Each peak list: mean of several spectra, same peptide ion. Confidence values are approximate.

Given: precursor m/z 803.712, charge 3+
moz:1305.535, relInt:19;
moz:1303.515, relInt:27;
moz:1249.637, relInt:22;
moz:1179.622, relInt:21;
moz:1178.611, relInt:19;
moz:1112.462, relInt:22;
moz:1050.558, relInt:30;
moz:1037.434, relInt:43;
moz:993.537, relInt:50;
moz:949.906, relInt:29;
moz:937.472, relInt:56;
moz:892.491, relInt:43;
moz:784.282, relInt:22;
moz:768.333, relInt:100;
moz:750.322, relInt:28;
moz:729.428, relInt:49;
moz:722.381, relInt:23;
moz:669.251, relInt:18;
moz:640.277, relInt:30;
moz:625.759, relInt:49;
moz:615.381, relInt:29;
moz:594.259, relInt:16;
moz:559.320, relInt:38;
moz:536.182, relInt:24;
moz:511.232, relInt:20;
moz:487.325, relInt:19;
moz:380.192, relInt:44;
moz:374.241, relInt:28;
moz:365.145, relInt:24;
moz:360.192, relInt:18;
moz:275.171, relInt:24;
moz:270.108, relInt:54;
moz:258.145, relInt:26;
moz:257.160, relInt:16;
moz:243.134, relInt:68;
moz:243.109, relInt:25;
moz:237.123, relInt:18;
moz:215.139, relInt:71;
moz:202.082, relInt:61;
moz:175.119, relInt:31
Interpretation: ELHMEQPGDYCITYNGALVQK, confident
Molecular formula: C105H161N27O34S2
Calculated mass: 2408.1141 Da
Explained intensity: 60%
Cleavages seen: 14 of 20
Species: Escherichia coli
Stretches of unproven order: E1-L2, P7-D9, Y10-C11, G16-A17, Q20-K21
Peak assignments:
b6	768.333
a2	215.139
b2	243.134
internal PGD	270.108
y9	993.537
y7	729.428
b3	380.192
y8	892.491
b9	1037.434
b5	640.277
y6	615.381
b6-H2O	750.322
y3	374.241
b11	1303.515
y2-NH3	258.145
internal NGA	243.109
y2	275.171
internal PGDYC	536.182
b4	511.232
y4	487.325
y2-H2O	257.160

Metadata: The sample was sourced from Escherichia coli. The fragmentation method was HCD.